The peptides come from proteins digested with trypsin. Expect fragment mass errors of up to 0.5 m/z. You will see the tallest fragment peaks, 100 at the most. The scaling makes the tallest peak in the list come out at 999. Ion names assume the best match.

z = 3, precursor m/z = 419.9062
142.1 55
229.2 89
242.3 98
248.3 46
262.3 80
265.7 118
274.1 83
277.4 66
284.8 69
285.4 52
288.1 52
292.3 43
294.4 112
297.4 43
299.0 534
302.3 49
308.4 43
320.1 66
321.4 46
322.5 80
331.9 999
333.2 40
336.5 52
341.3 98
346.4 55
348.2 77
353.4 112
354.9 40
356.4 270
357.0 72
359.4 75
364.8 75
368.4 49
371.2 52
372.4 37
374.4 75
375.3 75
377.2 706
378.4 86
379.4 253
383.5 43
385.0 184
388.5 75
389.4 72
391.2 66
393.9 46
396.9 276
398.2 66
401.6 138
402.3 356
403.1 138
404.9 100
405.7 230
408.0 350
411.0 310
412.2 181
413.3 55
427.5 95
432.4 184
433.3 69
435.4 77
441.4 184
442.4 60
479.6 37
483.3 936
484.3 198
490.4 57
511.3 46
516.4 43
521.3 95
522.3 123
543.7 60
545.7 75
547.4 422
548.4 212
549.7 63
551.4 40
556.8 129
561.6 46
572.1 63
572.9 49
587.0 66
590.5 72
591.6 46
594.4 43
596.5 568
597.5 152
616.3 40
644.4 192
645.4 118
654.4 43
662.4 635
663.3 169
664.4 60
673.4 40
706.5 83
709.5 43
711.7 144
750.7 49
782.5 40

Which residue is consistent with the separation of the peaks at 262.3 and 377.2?
The difference is 114.9, which corresponds to aspartate (D), residue mass 115.0.

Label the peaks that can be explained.
m/z 242.3: b2 or b5^2
m/z 262.3: y2
m/z 299.0: b6^2
m/z 331.9: y6^2
m/z 341.3: b3
m/z 356.4: b7^2
m/z 377.2: y3
m/z 378.4: y3 iso1
m/z 379.4: y7-H2O^2
m/z 385.0: b8^2
m/z 432.4: b9-H2O^2
m/z 441.4: b9^2
m/z 483.3: b5
m/z 484.3: b5 iso1
m/z 547.4: y5
m/z 596.5: b6
m/z 597.5: b6 iso1
m/z 644.4: y6-H2O
m/z 662.4: y6
m/z 663.3: y6 iso1

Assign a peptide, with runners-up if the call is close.
KLVAALDGLDDK
Confidence in the match: 0.99
Could also be: none in contention

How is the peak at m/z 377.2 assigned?
The ion observed at m/z 377.2 is y3. It represents the last 3 residues (DDK), charge 1+.

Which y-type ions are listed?
y2, y3, y5 and y6.

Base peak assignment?
The ion at m/z 331.9 is y6^2, corresponding to the last 6 residues (DGLDDK), charge 2+.